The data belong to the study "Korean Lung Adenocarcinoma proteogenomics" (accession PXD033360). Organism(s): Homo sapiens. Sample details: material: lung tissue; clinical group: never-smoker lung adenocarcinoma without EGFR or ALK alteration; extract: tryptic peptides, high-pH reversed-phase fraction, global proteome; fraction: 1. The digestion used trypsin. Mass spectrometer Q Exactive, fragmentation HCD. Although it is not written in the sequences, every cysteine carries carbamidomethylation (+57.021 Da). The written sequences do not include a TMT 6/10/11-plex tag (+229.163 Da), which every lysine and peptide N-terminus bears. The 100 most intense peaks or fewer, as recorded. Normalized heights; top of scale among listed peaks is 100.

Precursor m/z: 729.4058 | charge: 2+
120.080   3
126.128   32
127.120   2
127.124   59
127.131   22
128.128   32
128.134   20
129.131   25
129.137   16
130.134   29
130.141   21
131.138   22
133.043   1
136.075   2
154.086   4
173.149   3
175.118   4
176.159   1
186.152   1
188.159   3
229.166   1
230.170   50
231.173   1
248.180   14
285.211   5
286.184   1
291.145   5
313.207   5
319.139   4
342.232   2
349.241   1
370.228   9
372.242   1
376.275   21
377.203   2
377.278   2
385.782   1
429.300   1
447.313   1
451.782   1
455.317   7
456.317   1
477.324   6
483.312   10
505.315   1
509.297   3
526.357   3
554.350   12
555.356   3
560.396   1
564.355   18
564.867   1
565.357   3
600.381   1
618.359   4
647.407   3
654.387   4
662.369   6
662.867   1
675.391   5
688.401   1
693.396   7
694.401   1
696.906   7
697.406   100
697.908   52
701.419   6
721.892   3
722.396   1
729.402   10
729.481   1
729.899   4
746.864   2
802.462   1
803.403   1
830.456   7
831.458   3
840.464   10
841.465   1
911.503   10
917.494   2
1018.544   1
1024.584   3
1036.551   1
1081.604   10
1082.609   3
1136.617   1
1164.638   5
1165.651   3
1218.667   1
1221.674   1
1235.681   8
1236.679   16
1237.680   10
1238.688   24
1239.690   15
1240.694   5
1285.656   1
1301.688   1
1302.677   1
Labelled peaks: 376.275 (y1 +K); 477.324 (y2 +T); 564.355 (y3 +S); 693.396 (y4 +E); 840.464 (y5 +F); 911.503 (y6 +A); 1024.584 (y7 +L); 1081.604 (y8 +G); 377.203 (b1 +M[Oxidation]); 675.391 (y4-H2O); 370.228 (b2-CH4SO); 483.312 (b3-CH4SO); 554.350 (b4-CH4SO); 701.419 (b5-CH4SO); 830.456 (b6-CH4SO); 917.494 (b7-CH4SO); 1018.544 (b8-CH4SO); 697.406 (prec-CH4SO²⁺); 729.402 (prec²⁺); 120.080 (imm. F); 230.170 (whole tag); 126.128 (tag reporter); 127.120 (tag reporter); 127.124 (tag reporter); 127.131 (tag reporter); 128.128 (tag reporter); 128.134 (tag reporter); 129.131 (tag reporter); 129.137 (tag reporter); 130.134 (tag reporter); 130.141 (tag reporter); 131.138 (tag reporter); 231.173 (whole tag iso1); 377.278 (y1 iso1); 555.356 (b4-CH4SO iso1); 565.357 (y3 iso1); 694.401 (y4 iso1); 697.908 (prec-CH4SO²⁺ iso1); 729.899 (prec²⁺ iso1); 831.458 (b6-CH4SO iso1); 841.465 (y5 iso1); 1082.609 (y8 iso1)
Assignment: M[Oxidation]GLAFESTK
Probability: 99%
Error: -2.1 ppm | Bond coverage: 8 of 8 | Protein match: Apolipoprotein B-100 (APOB, P04114) | Position in protein: 306-314 | Taxon: Homo sapiens | Observed mass: 1456.797 Da | Order not shown by the fragments: none